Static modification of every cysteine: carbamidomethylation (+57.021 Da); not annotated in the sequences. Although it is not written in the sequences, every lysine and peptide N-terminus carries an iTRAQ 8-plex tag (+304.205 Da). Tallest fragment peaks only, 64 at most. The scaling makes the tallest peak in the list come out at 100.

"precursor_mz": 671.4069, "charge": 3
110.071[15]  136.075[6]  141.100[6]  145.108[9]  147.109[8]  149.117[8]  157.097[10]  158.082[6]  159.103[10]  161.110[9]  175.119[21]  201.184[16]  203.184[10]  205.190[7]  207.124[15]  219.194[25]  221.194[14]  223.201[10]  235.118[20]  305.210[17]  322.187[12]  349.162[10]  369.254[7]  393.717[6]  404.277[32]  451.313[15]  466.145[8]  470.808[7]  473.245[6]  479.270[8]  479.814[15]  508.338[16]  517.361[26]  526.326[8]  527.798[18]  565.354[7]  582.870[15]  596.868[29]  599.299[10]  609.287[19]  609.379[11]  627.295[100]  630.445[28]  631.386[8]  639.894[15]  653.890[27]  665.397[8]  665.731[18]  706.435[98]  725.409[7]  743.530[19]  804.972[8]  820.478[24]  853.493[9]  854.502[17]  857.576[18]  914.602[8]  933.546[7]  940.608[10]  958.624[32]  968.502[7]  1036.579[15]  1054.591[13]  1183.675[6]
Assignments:
y1 +K 451.313
y2 +G 508.338
y3 +T 609.379
y4 +P 706.435
y5 +N 820.478
y6^2 +H 479.270
y7 +P 1054.591
y7^2 527.798
y12^2 804.972
b1 +V 404.277
b2 +L 517.361
b3 +I 630.445
b4 +L 743.530
b5 +N 857.576
b6 +T 958.624
b8^2 +PH 596.868
b9^2 +N 653.890
y7-H2O 1036.579
b6-H2O 940.608
parent-H2O^3 665.397
parent-NH3^3 665.731
int(PH-CO) 207.124
int(PH) 235.118
int(PHN) 349.162
imm. H 110.071
cleaved tag 305.210
Rank 1: VLILNTPHNPTGK
Match confidence: 99%
Modified residues: only the fixed ones
Molecular formula: C77[13C]14H154N24[15N]2O24
Error: -2.5 ppm
Matched intensity: 53%
Measured neutral mass: 2011.199 Da
Stretches of unproven order: none

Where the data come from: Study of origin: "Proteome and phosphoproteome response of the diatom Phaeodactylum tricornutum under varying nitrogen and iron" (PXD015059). Organism(s): Phaeodactylum tricornutum. The sample: material: cells. Enzyme: trypsin. The instrument in this experiment was LTQ Orbitrap Velos.